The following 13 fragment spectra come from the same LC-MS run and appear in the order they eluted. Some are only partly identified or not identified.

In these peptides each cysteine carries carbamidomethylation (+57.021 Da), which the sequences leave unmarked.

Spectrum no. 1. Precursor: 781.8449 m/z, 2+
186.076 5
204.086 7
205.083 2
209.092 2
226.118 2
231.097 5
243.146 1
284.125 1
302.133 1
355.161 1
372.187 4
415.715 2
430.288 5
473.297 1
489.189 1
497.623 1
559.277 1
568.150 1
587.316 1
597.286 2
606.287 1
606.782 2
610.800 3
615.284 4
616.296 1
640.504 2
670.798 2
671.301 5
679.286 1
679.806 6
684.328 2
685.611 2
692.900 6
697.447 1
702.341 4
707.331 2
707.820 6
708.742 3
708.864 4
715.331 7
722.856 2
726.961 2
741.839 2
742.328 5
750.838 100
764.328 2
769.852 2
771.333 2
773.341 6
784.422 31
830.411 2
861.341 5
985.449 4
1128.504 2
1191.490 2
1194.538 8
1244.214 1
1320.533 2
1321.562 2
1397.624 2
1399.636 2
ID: NKESKDPADE[Methyl]TEAD
P(correct): 0.85
From protein: Stathmin (STMN1, P16949); Protein's organism: Homo sapiens
Ion assignments:
186.076 5 ?
204.086 7 ?
205.083 2 y2
209.092 2 ?
226.118 2 b2-NH3
231.097 5 ?
243.146 1 b2
284.125 1 int DPA
302.133 1 int TEA
355.161 1 b3-NH3
372.187 4 b3
415.715 2 ?
430.288 5 ?
473.297 1 ?
489.189 1 ?
497.623 1 ?
559.277 1 ?
568.150 1 ?
587.316 1 b5
597.286 2 ?
606.287 1 b11-H2O++
606.782 2 b11-NH3++
610.800 3 ?
615.284 4 b11++
616.296 1 ?
640.504 2 ?
670.798 2 b12-H2O++
671.301 5 b12-NH3++
679.286 1 ?
679.806 6 b12++
684.328 2 b6-H2O
685.611 2 ?
692.900 6 ?
697.447 1 ?
702.341 4 b6
707.331 2 ?
707.820 6 ?
708.742 3 ?
708.864 4 ?
715.331 7 b13++
722.856 2 ?
726.961 2 ?
741.839 2 ?
742.328 5 ?
750.838 100 ?
764.328 2 ?
769.852 2 ?
771.333 2 ?
773.341 6 p-NH3++
784.422 31 ?
830.411 2 ?
861.341 5 y8
985.449 4 b9
1128.504 2 b10
1191.490 2 y11
1194.538 8 ?
1244.214 1 ?
1320.533 2 y12
1321.562 2 ?
1397.624 2 ?
1399.636 2 ?

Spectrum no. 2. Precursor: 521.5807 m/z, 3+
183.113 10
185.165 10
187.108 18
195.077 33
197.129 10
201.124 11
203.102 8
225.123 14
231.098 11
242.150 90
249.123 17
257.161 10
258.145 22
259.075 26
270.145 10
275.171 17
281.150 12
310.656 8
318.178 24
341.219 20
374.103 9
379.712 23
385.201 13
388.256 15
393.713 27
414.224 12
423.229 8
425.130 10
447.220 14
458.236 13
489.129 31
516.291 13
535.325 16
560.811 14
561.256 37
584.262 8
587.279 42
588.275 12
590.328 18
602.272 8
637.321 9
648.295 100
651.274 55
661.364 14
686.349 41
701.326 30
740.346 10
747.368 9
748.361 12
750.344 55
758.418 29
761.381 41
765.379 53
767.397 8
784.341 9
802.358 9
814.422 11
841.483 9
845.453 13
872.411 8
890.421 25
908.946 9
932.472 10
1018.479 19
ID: SVTEQGAELSNEE[Methyl]R
P(correct): 0.85
From protein: 14-3-3 protein zeta/delta (YWHAZ, P63104); Protein's organism: Homo sapiens
Ion assignments:
183.113 10 ?
185.165 10 ?
187.108 18 b2
195.077 33 ?
197.129 10 ?
201.124 11 ?
203.102 8 ?
225.123 14 ?
231.098 11 ?
242.150 90 ?
249.123 17 ?
257.161 10 ?
258.145 22 ?
259.075 26 ?
270.145 10 b3-H2O
275.171 17 ?
281.150 12 ?
310.656 8 ?
318.178 24 y2
341.219 20 ?
374.103 9 ?
379.712 23 ?
385.201 13 ?
388.256 15 ?
393.713 27 ?
414.224 12 ?
423.229 8 ?
425.130 10 ?
447.220 14 y3
458.236 13 ?
489.129 31 ?
516.291 13 ?
535.325 16 ?
560.811 14 ?
561.256 37 ?
584.262 8 b6-H2O
587.279 42 ?
588.275 12 ?
590.328 18 ?
602.272 8 b6
637.321 9 ?
648.295 100 y5
651.274 55 ?
661.364 14 ?
686.349 41 ?
701.326 30 ?
740.346 10 ?
747.368 9 ?
748.361 12 ?
750.344 55 ?
758.418 29 ?
761.381 41 y6
765.379 53 ?
767.397 8 ?
784.341 9 b8-H2O
802.358 9 b8
814.422 11 ?
841.483 9 ?
845.453 13 ?
872.411 8 y7-H2O
890.421 25 y7
908.946 9 ?
932.472 10 ?
1018.479 19 y9

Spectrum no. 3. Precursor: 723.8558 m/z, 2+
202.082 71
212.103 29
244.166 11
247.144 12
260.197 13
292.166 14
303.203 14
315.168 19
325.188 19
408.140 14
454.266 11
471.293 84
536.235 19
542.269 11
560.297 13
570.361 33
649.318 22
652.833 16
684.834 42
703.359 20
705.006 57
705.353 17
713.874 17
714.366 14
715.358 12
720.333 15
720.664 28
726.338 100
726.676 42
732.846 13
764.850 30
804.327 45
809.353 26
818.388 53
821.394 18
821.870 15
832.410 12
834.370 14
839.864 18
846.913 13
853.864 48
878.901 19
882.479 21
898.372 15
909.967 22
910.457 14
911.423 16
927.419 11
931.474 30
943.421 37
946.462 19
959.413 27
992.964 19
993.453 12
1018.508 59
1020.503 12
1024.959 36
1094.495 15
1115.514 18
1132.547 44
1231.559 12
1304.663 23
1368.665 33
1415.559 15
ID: SNLNSLDE[Methyl]QEGVK
P(correct): 0.80
Not ruled out: SNLNSLDEQE[Methyl]GVK 0.10
Localization is not certain.
From protein: Gamma-glutamylcyclotransferase (GGCT, O75223); Protein's organism: Homo sapiens
Ion assignments under the best match:
202.082 71 b2
212.103 29 ?
244.166 11 ?
247.144 12 ?
260.197 13 ?
292.166 14 ?
303.203 14 y3
315.168 19 b3
325.188 19 ?
408.140 14 ?
454.266 11 ?
471.293 84 ?
536.235 19 ?
542.269 11 ?
560.297 13 y5
570.361 33 ?
649.318 22 ?
652.833 16 ?
684.834 42 ?
703.359 20 y6
705.006 57 ?
705.353 17 ?
713.874 17 ?
714.366 14 ?
715.358 12 ?
720.333 15 ?
720.664 28 ?
726.338 100 b7-H2O
726.676 42 ?
732.846 13 ?
764.850 30 ?
804.327 45 ?
809.353 26 ?
818.388 53 y7
821.394 18 ?
821.870 15 ?
832.410 12 ?
834.370 14 ?
839.864 18 ?
846.913 13 ?
853.864 48 ?
878.901 19 ?
882.479 21 ?
898.372 15 ?
909.967 22 ?
910.457 14 ?
911.423 16 ?
927.419 11 ?
931.474 30 y8
943.421 37 ?
946.462 19 ?
959.413 27 ?
992.964 19 ?
993.453 12 ?
1018.508 59 y9
1020.503 12 ?
1024.959 36 ?
1094.495 15 ?
1115.514 18 y10-NH3
1132.547 44 y10
1231.559 12 ?
1304.663 23 ?
1368.665 33 ?
1415.559 15 ?

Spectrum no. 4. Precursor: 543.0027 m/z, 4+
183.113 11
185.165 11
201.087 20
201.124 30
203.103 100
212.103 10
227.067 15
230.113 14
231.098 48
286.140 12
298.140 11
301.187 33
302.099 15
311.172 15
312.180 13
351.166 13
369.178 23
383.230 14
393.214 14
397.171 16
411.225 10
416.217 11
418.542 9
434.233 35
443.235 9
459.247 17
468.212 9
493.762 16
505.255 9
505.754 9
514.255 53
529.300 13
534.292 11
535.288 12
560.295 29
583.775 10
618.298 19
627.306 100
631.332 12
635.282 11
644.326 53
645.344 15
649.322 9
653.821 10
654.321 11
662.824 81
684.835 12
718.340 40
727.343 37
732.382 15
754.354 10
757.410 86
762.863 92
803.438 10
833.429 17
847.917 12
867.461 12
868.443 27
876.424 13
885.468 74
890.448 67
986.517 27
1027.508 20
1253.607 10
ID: SE[Methyl]EDGLAEAPEHGTTATFHR
P(correct): 0.85
From protein: Proprotein convertase subtilisin/kexin type 9 (PCSK9, Q8NBP7); Protein's organism: Homo sapiens
Ion assignments:
183.113 11 ?
185.165 11 ?
201.087 20 int AE
201.124 30 ?
203.103 100 a2
212.103 10 ?
227.067 15 ?
230.113 14 ?
231.098 48 b2
286.140 12 int DGL
298.140 11 int EAP
301.187 33 ?
302.099 15 int EDG
311.172 15 ?
312.180 13 y2
351.166 13 ?
369.178 23 int AEAP
383.230 14 ?
393.214 14 ?
397.171 16 ?
411.225 10 ?
416.217 11 ?
418.542 9 y11+++
434.233 35 ?
443.235 9 ?
459.247 17 y3
468.212 9 ?
493.762 16 ?
505.255 9 y9-H2O++
505.754 9 y9-H2O++ M+1
514.255 53 y9++
529.300 13 ?
534.292 11 ?
535.288 12 ?
560.295 29 y4
583.775 10 ?
618.298 19 y11-H2O++
627.306 100 y11++
631.332 12 y5
635.282 11 ?
644.326 53 ?
645.344 15 ?
649.322 9 ?
653.821 10 y12-H2O++
654.321 11 y12-H2O++ M+1
662.824 81 y12++
684.835 12 ?
718.340 40 y13-H2O++
727.343 37 y13++
732.382 15 y6
754.354 10 y14-NH3++
757.410 86 ?
762.863 92 y14++
803.438 10 ?
833.429 17 y7
847.917 12 y16++
867.461 12 ?
868.443 27 ?
876.424 13 ?
885.468 74 ?
890.448 67 y8
986.517 27 ?
1027.508 20 y9
1253.607 10 y11

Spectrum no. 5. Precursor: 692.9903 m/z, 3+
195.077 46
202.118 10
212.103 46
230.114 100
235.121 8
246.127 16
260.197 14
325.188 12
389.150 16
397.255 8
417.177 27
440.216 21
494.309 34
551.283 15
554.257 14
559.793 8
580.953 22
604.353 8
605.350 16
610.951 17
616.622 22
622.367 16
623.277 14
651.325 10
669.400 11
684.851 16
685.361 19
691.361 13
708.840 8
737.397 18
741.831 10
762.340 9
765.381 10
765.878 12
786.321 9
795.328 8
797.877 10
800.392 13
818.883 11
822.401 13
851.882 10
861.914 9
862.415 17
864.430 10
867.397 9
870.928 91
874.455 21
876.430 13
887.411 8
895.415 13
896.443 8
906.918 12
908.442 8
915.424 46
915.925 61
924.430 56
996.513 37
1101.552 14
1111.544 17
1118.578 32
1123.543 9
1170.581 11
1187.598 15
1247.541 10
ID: unknown

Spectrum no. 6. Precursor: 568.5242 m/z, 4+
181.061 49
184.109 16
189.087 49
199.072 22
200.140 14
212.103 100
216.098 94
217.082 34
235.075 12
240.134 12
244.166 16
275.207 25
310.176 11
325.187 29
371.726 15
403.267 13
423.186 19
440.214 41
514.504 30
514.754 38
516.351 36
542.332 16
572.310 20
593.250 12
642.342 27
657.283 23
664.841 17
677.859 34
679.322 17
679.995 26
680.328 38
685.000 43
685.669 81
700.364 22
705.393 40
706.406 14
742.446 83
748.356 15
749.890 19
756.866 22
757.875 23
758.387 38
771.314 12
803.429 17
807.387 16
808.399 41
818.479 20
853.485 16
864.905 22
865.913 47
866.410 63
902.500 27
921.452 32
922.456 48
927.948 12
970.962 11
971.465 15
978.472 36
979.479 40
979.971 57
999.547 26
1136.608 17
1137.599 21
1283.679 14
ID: SQPN[Deamidated]LDTCAFHEQPELQKK
P(correct): 0.60
Not ruled out: SQ[Deamidated]PNLDTCAFHEQPELQKK 0.20; SQPNLDTCAFHEQPELQKK with an M+1 precursor 0.10
Ion assignments under the best match:
181.061 49 ?
184.109 16 ?
189.087 49 ?
199.072 22 b2-NH3
200.140 14 ?
212.103 100 ?
216.098 94 b2
217.082 34 ?
235.075 12 ?
240.134 12 ?
244.166 16 ?
275.207 25 y2
310.176 11 ?
325.187 29 ?
371.726 15 y6++
403.267 13 y3
423.186 19 ?
440.214 41 ?
514.504 30 ?
514.754 38 y17++++
516.351 36 y4
542.332 16 ?
572.310 20 ?
593.250 12 ?
642.342 27 y10++
657.283 23 ?
664.841 17 ?
677.859 34 y11++
679.322 17 ?
679.995 26 ?
680.328 38 ?
685.000 43 ?
685.669 81 ?
700.364 22 ?
705.393 40 ?
706.406 14 ?
742.446 83 y6
748.356 15 ?
749.890 19 ?
756.866 22 ?
757.875 23 y12++
758.387 38 ?
771.314 12 ?
803.429 17 ?
807.387 16 ?
808.399 41 y13++
818.479 20 ?
853.485 16 y7-NH3
864.905 22 ?
865.913 47 y14++
866.410 63 y14++ M+1
902.500 27 ?
921.452 32 ?
922.456 48 y15++
927.948 12 ?
970.962 11 y16-H2O++
971.465 15 y16-H2O++ M+1
978.472 36 ?
979.479 40 ?
979.971 57 y16++
999.547 26 y8
1136.608 17 y9
1137.599 21 ?
1283.679 14 y10

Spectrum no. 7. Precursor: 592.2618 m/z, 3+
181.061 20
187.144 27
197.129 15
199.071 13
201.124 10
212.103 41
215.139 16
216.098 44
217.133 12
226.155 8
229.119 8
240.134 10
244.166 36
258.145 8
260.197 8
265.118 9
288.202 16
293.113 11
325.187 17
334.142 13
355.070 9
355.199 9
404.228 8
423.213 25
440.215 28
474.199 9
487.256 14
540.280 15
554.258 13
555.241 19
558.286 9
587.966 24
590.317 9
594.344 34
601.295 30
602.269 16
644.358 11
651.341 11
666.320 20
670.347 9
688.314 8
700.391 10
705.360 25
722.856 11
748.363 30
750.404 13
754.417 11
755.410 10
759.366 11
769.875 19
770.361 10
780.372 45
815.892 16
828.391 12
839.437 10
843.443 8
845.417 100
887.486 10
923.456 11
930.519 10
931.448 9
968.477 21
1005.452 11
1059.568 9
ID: SQPNLDN[Deamidated]CPFNDQPK
P(correct): 0.75
Not ruled out: SQPN[Deamidated]LDNCPFNDQPK 0.20
Localization is not certain.
From protein: Cystatin-D (CST5, P28325); Protein's organism: Homo sapiens
Ion assignments under the best match:
181.061 20 ?
187.144 27 ?
197.129 15 ?
199.071 13 b2-NH3
201.124 10 ?
212.103 41 ?
215.139 16 ?
216.098 44 b2
217.133 12 ?
226.155 8 y2-H2O
229.119 8 ?
240.134 10 ?
244.166 36 y2
258.145 8 ?
260.197 8 ?
265.118 9 ?
288.202 16 ?
293.113 11 ?
325.187 17 int PNL
334.142 13 ?
355.070 9 ?
355.199 9 y3-NH3
404.228 8 ?
423.213 25 y7++
440.215 28 int PNLD
474.199 9 int PFND
487.256 14 y4
540.280 15 b5
554.258 13 ?
555.241 19 int PNLDN[Deamidated]
558.286 9 ?
587.966 24 ?
590.317 9 ?
594.344 34 ?
601.295 30 y5
602.269 16 ?
644.358 11 ?
651.341 11 ?
666.320 20 ?
670.347 9 ?
688.314 8 ?
700.391 10 ?
705.360 25 ?
722.856 11 ?
748.363 30 y6
750.404 13 ?
754.417 11 ?
755.410 10 ?
759.366 11 ?
769.875 19 ?
770.361 10 ?
780.372 45 ?
815.892 16 ?
828.391 12 y7-NH3
839.437 10 ?
843.443 8 ?
845.417 100 y7
887.486 10 ?
923.456 11 ?
930.519 10 ?
931.448 9 ?
968.477 21 ?
1005.452 11 y8
1059.568 9 ?

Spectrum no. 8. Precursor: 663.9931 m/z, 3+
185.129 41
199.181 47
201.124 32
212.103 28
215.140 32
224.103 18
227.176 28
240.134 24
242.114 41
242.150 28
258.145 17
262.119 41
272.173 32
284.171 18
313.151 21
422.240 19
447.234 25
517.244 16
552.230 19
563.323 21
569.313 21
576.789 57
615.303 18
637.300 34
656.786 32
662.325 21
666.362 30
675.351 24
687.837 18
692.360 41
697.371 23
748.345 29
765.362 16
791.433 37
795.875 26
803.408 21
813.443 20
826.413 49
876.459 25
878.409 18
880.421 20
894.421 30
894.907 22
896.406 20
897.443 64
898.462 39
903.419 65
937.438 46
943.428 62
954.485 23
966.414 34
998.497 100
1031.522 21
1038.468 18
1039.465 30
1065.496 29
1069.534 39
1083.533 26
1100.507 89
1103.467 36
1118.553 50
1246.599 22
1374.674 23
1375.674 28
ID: AIGSASEGAQSS[Formyl]LQEVYHK
P(correct): 0.80
Not ruled out: AIGSASEGAQS[Formyl]SLQEVYHK 0.10
Localization is not certain.
From protein: Proteasome subunit alpha type-5 (PSMA5, P28066); Protein's organism: Homo sapiens
Ion assignments under the best match:
185.129 41 b2
199.181 47 ?
201.124 32 ?
212.103 28 ?
215.140 32 ?
224.103 18 ?
227.176 28 ?
240.134 24 int IGS-H2O
242.114 41 ?
242.150 28 b3
258.145 17 int IGS
262.119 41 ?
272.173 32 ?
284.171 18 y2
313.151 21 ?
422.240 19 ?
447.234 25 y3
517.244 16 ?
552.230 19 ?
563.323 21 ?
569.313 21 ?
576.789 57 ?
615.303 18 y10-NH3++
637.300 34 ?
656.786 32 ?
662.325 21 ?
666.362 30 ?
675.351 24 y5
687.837 18 y12++
692.360 41 ?
697.371 23 ?
748.345 29 ?
765.362 16 ?
791.433 37 ?
795.875 26 y14++
803.408 21 y6
813.443 20 ?
826.413 49 ?
876.459 25 ?
878.409 18 ?
880.421 20 ?
894.421 30 y17-H2O++
894.907 22 y17-NH3++
896.406 20 ?
897.443 64 ?
898.462 39 y7-H2O
903.419 65 y17++
937.438 46 ?
943.428 62 ?
954.485 23 ?
966.414 34 ?
998.497 100 ?
1031.522 21 y8
1038.468 18 ?
1039.465 30 ?
1065.496 29 ?
1069.534 39 ?
1083.533 26 ?
1100.507 89 ?
1103.467 36 ?
1118.553 50 y9
1246.599 22 y10
1374.674 23 y12
1375.674 28 y12 M+1

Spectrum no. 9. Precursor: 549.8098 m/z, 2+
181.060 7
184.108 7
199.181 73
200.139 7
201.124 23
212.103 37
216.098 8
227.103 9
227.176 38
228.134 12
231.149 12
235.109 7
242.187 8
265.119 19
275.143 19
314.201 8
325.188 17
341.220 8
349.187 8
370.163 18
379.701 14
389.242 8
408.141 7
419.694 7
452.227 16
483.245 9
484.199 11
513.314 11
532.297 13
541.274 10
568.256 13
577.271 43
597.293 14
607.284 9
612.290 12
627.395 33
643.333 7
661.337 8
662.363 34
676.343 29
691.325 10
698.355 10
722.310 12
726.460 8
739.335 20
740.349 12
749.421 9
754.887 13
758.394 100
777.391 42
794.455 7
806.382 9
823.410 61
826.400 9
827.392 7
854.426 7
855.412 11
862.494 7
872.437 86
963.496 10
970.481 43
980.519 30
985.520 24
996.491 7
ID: ILNPEE[Methyl]IEK
P(correct): 0.80
Not ruled out: ILNPEEIE[Methyl]K 0.05
Localization is not certain.
From protein: Proteasome subunit alpha type-7 (PSMA7, O14818); Protein's organism: Homo sapiens
Ion assignments under the best match:
181.060 7 ?
184.108 7 ?
199.181 73 a2
200.139 7 ?
201.124 23 ?
212.103 37 ?
216.098 8 ?
227.103 9 ?
227.176 38 b2
228.134 12 ?
231.149 12 ?
235.109 7 ?
242.187 8 ?
265.119 19 ?
275.143 19 ?
314.201 8 ?
325.188 17 int LNP
341.220 8 b3
349.187 8 ?
370.163 18 int PEE[Methyl]
379.701 14 y6++
389.242 8 y3
408.141 7 ?
419.694 7 ?
452.227 16 ?
483.245 9 int PEE[Methyl]I
484.199 11 ?
513.314 11 ?
532.297 13 y4
541.274 10 ?
568.256 13 ?
577.271 43 ?
597.293 14 ?
607.284 9 ?
612.290 12 int PEE[Methyl]IE
627.395 33 ?
643.333 7 y5-H2O
661.337 8 y5
662.363 34 ?
676.343 29 ?
691.325 10 ?
698.355 10 ?
722.310 12 ?
726.460 8 ?
739.335 20 ?
740.349 12 ?
749.421 9 ?
754.887 13 ?
758.394 100 y6
777.391 42 ?
794.455 7 ?
806.382 9 ?
823.410 61 ?
826.400 9 ?
827.392 7 ?
854.426 7 y7-H2O
855.412 11 y7-NH3
862.494 7 ?
872.437 86 y7
963.496 10 ?
970.481 43 ?
980.519 30 ?
985.520 24 y8
996.491 7 ?

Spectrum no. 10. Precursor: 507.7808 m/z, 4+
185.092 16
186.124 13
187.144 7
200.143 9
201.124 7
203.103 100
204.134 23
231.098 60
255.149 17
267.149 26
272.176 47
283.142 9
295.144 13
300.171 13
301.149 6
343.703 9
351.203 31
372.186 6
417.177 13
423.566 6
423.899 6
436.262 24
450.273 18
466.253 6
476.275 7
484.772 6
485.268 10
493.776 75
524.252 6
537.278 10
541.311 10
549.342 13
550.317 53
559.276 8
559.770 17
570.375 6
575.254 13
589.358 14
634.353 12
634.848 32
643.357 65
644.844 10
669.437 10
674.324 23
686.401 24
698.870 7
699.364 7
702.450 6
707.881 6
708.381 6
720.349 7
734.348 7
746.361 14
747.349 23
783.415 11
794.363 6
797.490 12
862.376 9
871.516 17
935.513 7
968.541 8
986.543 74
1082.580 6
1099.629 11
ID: AGIKVTVAGLAGKDPVQ[Deamidated]CSR
P(correct): 0.70
Ion assignments:
185.092 16 ?
186.124 13 ?
187.144 7 ?
200.143 9 ?
201.124 7 ?
203.103 100 ?
204.134 23 ?
231.098 60 ?
255.149 17 ?
267.149 26 ?
272.176 47 ?
283.142 9 ?
295.144 13 ?
300.171 13 ?
301.149 6 ?
343.703 9 ?
351.203 31 ?
372.186 6 ?
417.177 13 ?
423.566 6 ?
423.899 6 ?
436.262 24 ?
450.273 18 ?
466.253 6 ?
476.275 7 ?
484.772 6 ?
485.268 10 ?
493.776 75 ?
524.252 6 y9++
537.278 10 ?
541.311 10 ?
549.342 13 ?
550.317 53 ?
559.276 8 ?
559.770 17 y10++
570.375 6 ?
575.254 13 ?
589.358 14 ?
634.353 12 ?
634.848 32 ?
643.357 65 ?
644.844 10 ?
669.437 10 b7
674.324 23 ?
686.401 24 ?
698.870 7 ?
699.364 7 ?
702.450 6 ?
707.881 6 ?
708.381 6 ?
720.349 7 ?
734.348 7 ?
746.361 14 ?
747.349 23 y6
783.415 11 ?
794.363 6 ?
797.490 12 b9
862.376 9 y7
871.516 17 ?
935.513 7 ?
968.541 8 ?
986.543 74 ?
1082.580 6 ?
1099.629 11 ?

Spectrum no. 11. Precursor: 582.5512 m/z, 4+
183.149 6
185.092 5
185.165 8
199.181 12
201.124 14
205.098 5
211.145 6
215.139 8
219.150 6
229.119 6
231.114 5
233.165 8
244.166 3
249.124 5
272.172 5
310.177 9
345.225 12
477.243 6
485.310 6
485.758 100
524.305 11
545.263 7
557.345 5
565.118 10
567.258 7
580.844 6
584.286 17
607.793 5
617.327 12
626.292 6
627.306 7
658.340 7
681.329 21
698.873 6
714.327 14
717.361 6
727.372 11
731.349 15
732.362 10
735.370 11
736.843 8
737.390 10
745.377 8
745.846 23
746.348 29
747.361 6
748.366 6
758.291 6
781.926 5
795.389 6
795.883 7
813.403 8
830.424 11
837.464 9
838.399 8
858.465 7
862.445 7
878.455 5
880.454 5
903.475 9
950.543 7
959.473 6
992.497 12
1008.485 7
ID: SAEKEISLW[Oxidation]FKPEELVDYK
P(correct): 0.40
Ion assignments:
183.149 6 ?
185.092 5 ?
185.165 8 ?
199.181 12 ?
201.124 14 ?
205.098 5 ?
211.145 6 ?
215.139 8 ?
219.150 6 ?
229.119 6 ?
231.114 5 ?
233.165 8 ?
244.166 3 ?
249.124 5 ?
272.172 5 ?
310.177 9 y2
345.225 12 ?
477.243 6 ?
485.310 6 ?
485.758 100 ?
524.305 11 ?
545.263 7 b5
557.345 5 ?
565.118 10 ?
567.258 7 ?
580.844 6 ?
584.286 17 ?
607.793 5 ?
617.327 12 ?
626.292 6 ?
627.306 7 ?
658.340 7 b6
681.329 21 ?
698.873 6 ?
714.327 14 ?
717.361 6 ?
727.372 11 b7-H2O
731.349 15 ?
732.362 10 ?
735.370 11 y11++
736.843 8 ?
737.390 10 ?
745.377 8 b7
745.846 23 ?
746.348 29 ?
747.361 6 ?
748.366 6 ?
758.291 6 ?
781.926 5 ?
795.389 6 ?
795.883 7 ?
813.403 8 ?
830.424 11 ?
837.464 9 ?
838.399 8 ?
858.465 7 b8
862.445 7 ?
878.455 5 ?
880.454 5 ?
903.475 9 ?
950.543 7 ?
959.473 6 ?
992.497 12 y8
1008.485 7 ?

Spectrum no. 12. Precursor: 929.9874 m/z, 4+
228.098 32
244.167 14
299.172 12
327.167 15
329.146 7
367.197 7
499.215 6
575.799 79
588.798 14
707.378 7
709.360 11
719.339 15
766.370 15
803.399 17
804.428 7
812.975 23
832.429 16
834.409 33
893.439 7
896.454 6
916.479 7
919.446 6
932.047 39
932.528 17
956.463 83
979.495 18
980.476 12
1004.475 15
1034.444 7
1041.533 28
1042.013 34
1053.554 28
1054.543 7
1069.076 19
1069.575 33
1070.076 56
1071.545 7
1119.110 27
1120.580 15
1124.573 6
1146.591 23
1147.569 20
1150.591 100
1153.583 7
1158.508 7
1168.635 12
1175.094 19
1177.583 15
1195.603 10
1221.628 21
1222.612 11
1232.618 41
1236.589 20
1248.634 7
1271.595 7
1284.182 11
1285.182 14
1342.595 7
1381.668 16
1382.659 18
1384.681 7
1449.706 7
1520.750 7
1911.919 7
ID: KQSLGELIGTLN[Deamidated]AAKVPADTEVVCAPPTAYIDFAR
P(correct): 0.25
Not ruled out: KQ[Deamidated]SLGELIGTLNAAKVPADTEVVCAPPTAYIDFAR 0.25
Localization is not certain.
Ion assignments under the best match:
228.098 32 ?
244.167 14 ?
299.172 12 ?
327.167 15 b3-NH3
329.146 7 ?
367.197 7 int APPT
499.215 6 ?
575.799 79 y10++
588.798 14 ?
707.378 7 ?
709.360 11 ?
719.339 15 ?
766.370 15 ?
803.399 17 ?
804.428 7 ?
812.975 23 b16++
832.429 16 ?
834.409 33 ?
893.439 7 ?
896.454 6 y16-H2O++
916.479 7 ?
919.446 6 ?
932.047 39 ?
932.528 17 ?
956.463 83 ?
979.495 18 ?
980.476 12 ?
1004.475 15 ?
1034.444 7 ?
1041.533 28 ?
1042.013 34 ?
1053.554 28 y9
1054.543 7 ?
1069.076 19 ?
1069.575 33 b21++
1070.076 56 b21++ M+1
1071.545 7 ?
1119.110 27 b22++
1120.580 15 ?
1124.573 6 ?
1146.591 23 ?
1147.569 20 ?
1150.591 100 y10
1153.583 7 ?
1158.508 7 ?
1168.635 12 b23++
1175.094 19 ?
1177.583 15 ?
1195.603 10 ?
1221.628 21 y11
1222.612 11 y23-H2O++
1232.618 41 ?
1236.589 20 ?
1248.634 7 ?
1271.595 7 ?
1284.182 11 b25++
1285.182 14 ?
1342.595 7 ?
1381.668 16 y12
1382.659 18 ?
1384.681 7 ?
1449.706 7 ?
1520.750 7 ?
1911.919 7 ?

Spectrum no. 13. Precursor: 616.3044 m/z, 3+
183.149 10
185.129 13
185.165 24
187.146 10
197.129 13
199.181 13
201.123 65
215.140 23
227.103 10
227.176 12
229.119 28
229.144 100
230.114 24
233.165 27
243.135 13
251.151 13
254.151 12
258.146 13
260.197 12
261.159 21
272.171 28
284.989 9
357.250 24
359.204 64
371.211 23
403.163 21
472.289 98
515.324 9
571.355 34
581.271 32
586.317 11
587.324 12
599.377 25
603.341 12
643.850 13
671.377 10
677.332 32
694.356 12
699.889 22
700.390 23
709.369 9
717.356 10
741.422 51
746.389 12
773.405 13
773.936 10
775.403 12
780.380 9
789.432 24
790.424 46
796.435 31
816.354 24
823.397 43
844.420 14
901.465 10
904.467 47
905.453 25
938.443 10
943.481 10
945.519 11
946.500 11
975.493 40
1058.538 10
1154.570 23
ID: ASLEDLGWADW[Dioxidation]VLSPR
P(correct): 0.40
Ion assignments:
183.149 10 ?
185.129 13 ?
185.165 24 ?
187.146 10 ?
197.129 13 ?
199.181 13 ?
201.123 65 ?
215.140 23 ?
227.103 10 ?
227.176 12 ?
229.119 28 ?
229.144 100 ?
230.114 24 ?
233.165 27 ?
243.135 13 ?
251.151 13 ?
254.151 12 b3-H2O
258.146 13 ?
260.197 12 ?
261.159 21 ?
272.171 28 y2
284.989 9 ?
357.250 24 ?
359.204 64 y3
371.211 23 ?
403.163 21 ?
472.289 98 y4
515.324 9 ?
571.355 34 y5
581.271 32 ?
586.317 11 ?
587.324 12 ?
599.377 25 ?
603.341 12 ?
643.850 13 ?
671.377 10 ?
677.332 32 ?
694.356 12 ?
699.889 22 ?
700.390 23 ?
709.369 9 ?
717.356 10 ?
741.422 51 ?
746.389 12 ?
773.405 13 ?
773.936 10 ?
775.403 12 ?
780.380 9 ?
789.432 24 y6
790.424 46 ?
796.435 31 ?
816.354 24 ?
823.397 43 ?
844.420 14 ?
901.465 10 ?
904.467 47 y7
905.453 25 ?
938.443 10 ?
943.481 10 ?
945.519 11 ?
946.500 11 ?
975.493 40 y8
1058.538 10 ?
1154.570 23 ?

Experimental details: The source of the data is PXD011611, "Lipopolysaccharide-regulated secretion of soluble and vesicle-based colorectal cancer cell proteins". The sample derives from Homo sapiens. Sample conditions: health: colorectal cancer. Peptides were produced with trypsin as the protease. The measurements used Q Exactive as the mass spectrometer and HCD for fragmentation.